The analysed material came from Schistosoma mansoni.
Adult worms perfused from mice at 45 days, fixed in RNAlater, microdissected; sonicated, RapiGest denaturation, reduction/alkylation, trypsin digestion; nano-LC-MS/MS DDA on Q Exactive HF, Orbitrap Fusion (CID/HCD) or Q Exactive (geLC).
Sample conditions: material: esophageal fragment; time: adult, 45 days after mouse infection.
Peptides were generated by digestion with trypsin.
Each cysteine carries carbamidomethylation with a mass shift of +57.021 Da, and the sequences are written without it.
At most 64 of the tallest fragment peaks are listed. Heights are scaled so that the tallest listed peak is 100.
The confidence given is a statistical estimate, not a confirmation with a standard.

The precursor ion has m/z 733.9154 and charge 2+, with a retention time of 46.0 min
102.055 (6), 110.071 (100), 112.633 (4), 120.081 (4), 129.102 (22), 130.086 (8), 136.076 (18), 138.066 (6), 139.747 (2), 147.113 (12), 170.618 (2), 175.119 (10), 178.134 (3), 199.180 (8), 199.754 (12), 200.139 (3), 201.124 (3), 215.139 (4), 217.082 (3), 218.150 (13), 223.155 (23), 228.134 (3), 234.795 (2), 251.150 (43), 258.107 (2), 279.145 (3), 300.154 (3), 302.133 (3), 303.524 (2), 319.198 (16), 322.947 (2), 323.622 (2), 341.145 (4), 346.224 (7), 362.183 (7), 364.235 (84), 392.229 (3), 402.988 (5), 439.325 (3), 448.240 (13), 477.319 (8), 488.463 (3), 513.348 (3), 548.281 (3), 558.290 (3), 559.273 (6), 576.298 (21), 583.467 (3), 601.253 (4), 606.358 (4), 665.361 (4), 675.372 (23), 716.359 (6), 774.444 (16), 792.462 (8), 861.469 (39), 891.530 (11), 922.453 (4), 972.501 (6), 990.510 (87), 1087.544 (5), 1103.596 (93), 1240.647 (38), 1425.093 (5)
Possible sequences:
1. ILHLESVVQETAK, 0.99
Modifications: none
Share of listed intensity explained: 82%
Backbone bonds with an ion: 10 of 12
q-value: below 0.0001
Measured neutral mass: 1465.816 Da
Order not shown by the fragments: S6-V7
What each peak is: y1 147.113, y2 218.150, y3 319.198, y4 448.240, y5 576.298, y6 675.372, y8 861.469, y9 990.510, y10 1103.596, y11 1240.647, b3 364.235, b4 477.319, b5 606.358, b7 792.462, b8 891.530, y1-H2O 129.102, y1-NH3 130.086, y2-H2O 200.139, y2-NH3 201.124, y5-H2O 558.290, y5-NH3 559.273, y9-H2O 972.501, b3-H2O 346.224, a2 199.180, ES internal 217.082, LH-CO internal 223.155, VQ internal 228.134, LH internal 251.150, QE internal 258.107, ETA internal 302.133, imm(E) 102.055, imm(H) 110.071